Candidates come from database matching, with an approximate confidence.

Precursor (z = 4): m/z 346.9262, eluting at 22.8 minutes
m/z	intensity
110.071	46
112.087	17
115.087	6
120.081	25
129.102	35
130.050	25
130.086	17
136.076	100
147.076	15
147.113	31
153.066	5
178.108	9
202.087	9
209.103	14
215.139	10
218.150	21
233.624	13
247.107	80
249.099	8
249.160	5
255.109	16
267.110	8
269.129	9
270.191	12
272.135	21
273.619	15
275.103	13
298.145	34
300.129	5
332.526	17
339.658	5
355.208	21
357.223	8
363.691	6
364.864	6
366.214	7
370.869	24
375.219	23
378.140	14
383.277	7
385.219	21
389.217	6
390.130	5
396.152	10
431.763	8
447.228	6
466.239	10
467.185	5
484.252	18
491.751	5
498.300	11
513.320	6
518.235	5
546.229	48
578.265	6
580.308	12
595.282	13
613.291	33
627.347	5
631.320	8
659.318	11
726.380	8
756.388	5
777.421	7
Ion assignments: 136.076 = Imm-Y, 247.107 = a2, 546.229 = b4, 110.071 = Imm-H, 129.102 = y1-H2O, 298.145 = y5-H2O(2+), 613.291 = y5, 147.113 = y1, 370.869 = y9(3+), 385.219 = internal DRL, 272.135 = internal DR, 218.150 = y2, 355.208 = y3, 484.252 = y4, 112.087 = Imm-R-NH3, 130.086 = y1-NH3, 332.526 = y8(3+), 273.619 = b4(2+), 209.103 = internal HA, 378.140 = internal EEH-H2O, 595.282 = y5-H2O, 275.103 = b2, 233.624 = y4-H2O(2+), 270.191 = internal RL, 498.300 = internal DRLL, 659.318 = b5, 466.239 = y4-H2O, 396.152 = internal EEH, 178.108 = y3(2+), 267.110 = internal EH, 249.099 = internal EH-H2O, 726.380 = y6, 631.320 = a5, 383.277 = internal RLL, 363.691 = y6(2+), 390.130 = b3, 518.235 = a4
Interpretation: [-18.0106]-EYDRLLEEHAK
Chance of being right: 70%

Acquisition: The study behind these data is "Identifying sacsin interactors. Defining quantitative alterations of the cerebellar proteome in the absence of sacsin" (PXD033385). The study's record names Homo sapiens and Mus musculus. The sample: strain: C57BL/6; material: cerebellum; genotype: Sacs knockout; extract: whole tissue lysate (8 M urea); method: Orbitrap Exploris 480. Digest: trypsin. Ion dissociation was performed by HCD.